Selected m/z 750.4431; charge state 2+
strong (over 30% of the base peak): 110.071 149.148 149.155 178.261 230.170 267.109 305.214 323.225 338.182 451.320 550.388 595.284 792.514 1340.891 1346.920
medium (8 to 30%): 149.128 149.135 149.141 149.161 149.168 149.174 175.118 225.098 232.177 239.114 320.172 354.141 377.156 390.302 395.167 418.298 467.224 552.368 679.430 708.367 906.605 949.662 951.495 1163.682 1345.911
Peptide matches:
  LSHEQLLEVK[+304.2071] | confident
Modified residues: a TMTpro tag on K10
Chemical formula: C61[13C]7H115N15[15N]2O20
Calculated monoisotopic mass: 1498.8680 Da
Intensity explained: 43%
Cleavages seen: 7 of 9
Species: Mus musculus
Neutral mass: 1498.872 Da
Order taken from the database: L1-H3
Fragment ions:
m/z 110.071: Imm-H
m/z 305.214: tag ion
m/z 320.172: b3-H2O
m/z 338.182: b3
m/z 354.141: internal-SHE
m/z 377.156: internal-HEQ-H2O
m/z 395.167: internal-HEQ
m/z 451.320: y1
m/z 467.224: b4
m/z 550.388: y2
m/z 595.284: b5
m/z 679.430: y3
m/z 708.367: b6
m/z 792.514: y4

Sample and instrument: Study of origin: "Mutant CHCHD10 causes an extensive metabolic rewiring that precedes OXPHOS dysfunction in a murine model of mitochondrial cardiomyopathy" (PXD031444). Material from Mus musculus was analysed. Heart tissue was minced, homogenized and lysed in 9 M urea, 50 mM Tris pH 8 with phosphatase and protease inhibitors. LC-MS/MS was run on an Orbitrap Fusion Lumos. Experimental condition: material: heart. Digestion was done with trypsin. Note that the data were acquired on Orbitrap Fusion Lumos with HCD fragmentation.